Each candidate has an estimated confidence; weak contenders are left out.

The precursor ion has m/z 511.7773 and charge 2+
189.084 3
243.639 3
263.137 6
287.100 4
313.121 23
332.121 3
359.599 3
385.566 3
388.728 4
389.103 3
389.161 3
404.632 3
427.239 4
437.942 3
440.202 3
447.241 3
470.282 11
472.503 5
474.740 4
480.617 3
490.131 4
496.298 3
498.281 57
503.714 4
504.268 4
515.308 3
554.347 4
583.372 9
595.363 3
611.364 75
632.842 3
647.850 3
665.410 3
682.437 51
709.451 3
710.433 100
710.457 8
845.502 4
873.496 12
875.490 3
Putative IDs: {"RGVNAIVYM": "near certain"}
Modified residues: none; Calculated monoisotopic mass: 1021.5379 Da; Precursor error: +2.1 ppm; Share of listed intensity explained: 78%; Cleavages seen: 5 of 8; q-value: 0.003; Protein match: ADP-ribosylation factor-like protein 8B (Arl8b, Q9CQW2); Protein positions: 87-95; Neutral mass: 1021.540 Da; Stretches of unproven order: R1-N4
Labelled peaks:
| m/z | ion |
|---|---|
| 263.137 | VY internal |
| 313.121 | y2 |
| 427.239 | b4 |
| 470.282 | a5 |
| 498.281 | b5 |
| 583.372 | a6 |
| 611.364 | b6 |
| 682.437 | a7 |
| 710.433 | b7 |
| 845.502 | a8 |
| 873.496 | b8 |

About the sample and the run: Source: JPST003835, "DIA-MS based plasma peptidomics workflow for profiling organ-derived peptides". The sample derives from Mus musculus. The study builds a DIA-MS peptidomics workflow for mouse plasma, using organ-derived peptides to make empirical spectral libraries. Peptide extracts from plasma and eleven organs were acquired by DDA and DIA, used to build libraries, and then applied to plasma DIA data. The sample: material: plasma; extract: endogenous peptide extract. Sample preparation did not include digestion with a protease. Run on timsTOF HT.